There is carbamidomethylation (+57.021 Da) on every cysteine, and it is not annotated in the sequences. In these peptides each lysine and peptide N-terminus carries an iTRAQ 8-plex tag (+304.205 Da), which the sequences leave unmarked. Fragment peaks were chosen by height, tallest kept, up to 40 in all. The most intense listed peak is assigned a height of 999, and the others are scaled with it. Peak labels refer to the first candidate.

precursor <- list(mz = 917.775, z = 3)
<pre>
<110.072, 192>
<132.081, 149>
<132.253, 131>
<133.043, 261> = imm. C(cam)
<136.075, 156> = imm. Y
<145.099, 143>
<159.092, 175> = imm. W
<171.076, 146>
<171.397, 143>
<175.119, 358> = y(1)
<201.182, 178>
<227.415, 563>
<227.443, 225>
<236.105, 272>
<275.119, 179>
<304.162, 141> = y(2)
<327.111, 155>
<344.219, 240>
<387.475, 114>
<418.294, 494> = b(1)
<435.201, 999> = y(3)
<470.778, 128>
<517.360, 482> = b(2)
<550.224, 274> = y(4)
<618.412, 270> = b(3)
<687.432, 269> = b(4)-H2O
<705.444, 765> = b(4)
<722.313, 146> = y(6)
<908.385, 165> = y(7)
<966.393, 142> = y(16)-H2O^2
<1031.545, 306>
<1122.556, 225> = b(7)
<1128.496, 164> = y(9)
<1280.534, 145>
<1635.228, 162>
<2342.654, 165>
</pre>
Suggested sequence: LVTSPCCIVTSTYGWTAN[+0.9840]MER [99%]
Bonds covered: 12 of 20 | Order taken from the database: P5-C7, I8-T12, Y13-G14, T16-A17

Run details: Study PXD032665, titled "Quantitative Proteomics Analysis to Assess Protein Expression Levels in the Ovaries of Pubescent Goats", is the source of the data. The origin of the sample is Capra hircus. Experimental condition: strain: Anhui white goat; material: ovary; itraq mix: prepubertal and pubertal ovaries. Proteins were digested with trypsin. Mass spectrometer used: Q Exactive HF.